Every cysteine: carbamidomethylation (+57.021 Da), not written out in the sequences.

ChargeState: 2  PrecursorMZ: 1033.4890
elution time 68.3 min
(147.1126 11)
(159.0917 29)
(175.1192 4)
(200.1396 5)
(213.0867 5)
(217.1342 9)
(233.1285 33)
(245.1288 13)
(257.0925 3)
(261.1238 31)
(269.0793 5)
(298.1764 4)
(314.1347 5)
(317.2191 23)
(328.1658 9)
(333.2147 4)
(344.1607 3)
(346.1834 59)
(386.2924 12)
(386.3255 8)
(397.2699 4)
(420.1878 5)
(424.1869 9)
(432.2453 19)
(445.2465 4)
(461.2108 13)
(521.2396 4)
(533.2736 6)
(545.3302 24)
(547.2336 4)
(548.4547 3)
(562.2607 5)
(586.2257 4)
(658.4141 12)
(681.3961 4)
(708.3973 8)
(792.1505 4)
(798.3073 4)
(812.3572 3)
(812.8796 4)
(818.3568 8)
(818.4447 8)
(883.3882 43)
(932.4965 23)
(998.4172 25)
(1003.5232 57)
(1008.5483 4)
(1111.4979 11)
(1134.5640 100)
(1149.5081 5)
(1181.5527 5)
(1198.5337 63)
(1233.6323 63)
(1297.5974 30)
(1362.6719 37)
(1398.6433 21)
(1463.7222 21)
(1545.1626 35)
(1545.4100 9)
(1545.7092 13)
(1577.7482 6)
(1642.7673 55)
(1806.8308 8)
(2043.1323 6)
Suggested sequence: WSGTGNTEVMANCILDGLK
ID confidence: 0.99
PTMs: only the fixed ones; Monoisotopic mass: 2064.9609 Da; Mass error: +1.3 ppm; Matched intensity: 38%; Bond coverage: 11 of 18; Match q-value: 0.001; Source protein: Flavodoxin (fldA, A0A0B7GTZ1); Protein positions: 9-27; Observed mass: 2064.963 Da; Termini: one end was not made by the enzyme
Ion assignments:
- 147.1126: y1
- 159.0917: W immonium
- 317.2191: y3
- 432.2453: y4
- 545.3302: y5
- 586.2257: b6-NH3
- 658.4141: y6
- 818.4447: y7
- 1003.5232: y9
- 1134.5640: y10
- 1233.6323: y11
- 1362.6719: y12
- 1463.7222: y13

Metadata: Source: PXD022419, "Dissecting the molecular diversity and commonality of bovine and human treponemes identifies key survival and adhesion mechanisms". Sample conditions: organism: Treponema phagedenis; material: cell pellet. Peptides were produced with trypsin as the protease. Recorded on Q Exactive.